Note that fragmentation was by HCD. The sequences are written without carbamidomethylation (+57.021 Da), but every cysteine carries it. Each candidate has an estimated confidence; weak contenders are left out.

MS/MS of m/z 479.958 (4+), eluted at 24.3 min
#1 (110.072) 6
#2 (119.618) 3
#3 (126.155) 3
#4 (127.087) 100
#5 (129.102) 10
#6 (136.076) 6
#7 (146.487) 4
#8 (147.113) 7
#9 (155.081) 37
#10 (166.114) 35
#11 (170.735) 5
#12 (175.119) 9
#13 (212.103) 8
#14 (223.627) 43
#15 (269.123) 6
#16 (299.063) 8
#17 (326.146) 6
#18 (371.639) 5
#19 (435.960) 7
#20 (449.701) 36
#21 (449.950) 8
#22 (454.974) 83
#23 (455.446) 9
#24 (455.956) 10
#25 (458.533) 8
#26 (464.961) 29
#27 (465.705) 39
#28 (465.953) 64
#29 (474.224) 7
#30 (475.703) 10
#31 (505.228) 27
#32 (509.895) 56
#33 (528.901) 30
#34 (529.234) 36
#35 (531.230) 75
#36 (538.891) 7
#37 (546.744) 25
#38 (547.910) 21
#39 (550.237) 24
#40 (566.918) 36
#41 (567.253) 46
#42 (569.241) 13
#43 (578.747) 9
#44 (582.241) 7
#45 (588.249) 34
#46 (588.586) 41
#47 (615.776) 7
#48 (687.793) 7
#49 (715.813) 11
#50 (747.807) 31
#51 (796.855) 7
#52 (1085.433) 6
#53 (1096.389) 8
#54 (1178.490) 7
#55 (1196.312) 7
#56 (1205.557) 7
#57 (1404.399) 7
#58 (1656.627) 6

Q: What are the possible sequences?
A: GPGGGPGGSHM[Oxidation]GGNYGDDRR
Conf.: confident

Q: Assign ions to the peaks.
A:
127.087 a2
531.230 y15 3+
465.953 y19 4+ M+1
223.627 y3 2+
588.586 y18 3+ M+1
465.705 y19 4+
155.081 b2
166.114 y2 2+
588.249 y18 3+
747.807 y14 2+
505.228 y9 2+
546.744 y10-CH4SO 2+
550.237 y16 3+
569.241 y17 3+
715.813 y14-CH4SO 2+
475.703 precursor-NH3 4+
578.747 y10 2+
175.119 y1
212.103 b3
136.076 imm. Y
326.146 b5
269.123 b4
110.072 imm. H